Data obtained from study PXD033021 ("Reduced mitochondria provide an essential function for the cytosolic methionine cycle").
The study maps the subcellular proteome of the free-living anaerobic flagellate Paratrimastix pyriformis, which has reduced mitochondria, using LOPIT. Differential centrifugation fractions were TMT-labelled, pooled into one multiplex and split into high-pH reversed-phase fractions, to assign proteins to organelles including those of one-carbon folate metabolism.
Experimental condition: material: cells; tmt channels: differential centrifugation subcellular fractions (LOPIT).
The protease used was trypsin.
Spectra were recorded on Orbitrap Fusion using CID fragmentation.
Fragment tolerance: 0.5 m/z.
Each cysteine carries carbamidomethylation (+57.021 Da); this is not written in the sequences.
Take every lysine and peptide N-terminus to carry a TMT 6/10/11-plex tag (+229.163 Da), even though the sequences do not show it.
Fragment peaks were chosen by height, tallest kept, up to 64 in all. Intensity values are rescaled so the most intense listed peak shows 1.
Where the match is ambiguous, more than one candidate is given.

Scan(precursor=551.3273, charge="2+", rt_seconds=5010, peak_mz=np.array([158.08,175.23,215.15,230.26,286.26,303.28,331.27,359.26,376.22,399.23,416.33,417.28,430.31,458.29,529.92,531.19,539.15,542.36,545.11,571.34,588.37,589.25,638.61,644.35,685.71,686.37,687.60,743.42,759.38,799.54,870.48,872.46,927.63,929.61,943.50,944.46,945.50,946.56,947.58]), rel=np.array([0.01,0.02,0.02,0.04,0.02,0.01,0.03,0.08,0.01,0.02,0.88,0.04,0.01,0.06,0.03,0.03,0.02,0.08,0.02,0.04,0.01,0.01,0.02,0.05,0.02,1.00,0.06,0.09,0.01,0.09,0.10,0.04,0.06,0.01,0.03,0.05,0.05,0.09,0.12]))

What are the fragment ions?
| m/z | ion |
|---|---|
| 175.23 | y1 |
| 215.15 | y2-NH3 |
| 331.27 | a1 |
| 359.26 | b1 |
| 416.33 | y4 |
| 417.28 | y4 iso1 |
| 430.31 | a2 |
| 458.29 | b2 |
| 531.19 | y5 |
| 542.36 | p-H2O 2+ |
| 571.34 | b3 |
| 644.35 | y6 |
| 686.37 | b4 |
| 743.42 | y7 |
| 799.54 | b5 |
| 870.48 | b6 |
| 927.63 | b7 |

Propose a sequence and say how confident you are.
{"EVLDIAGR": 0.99}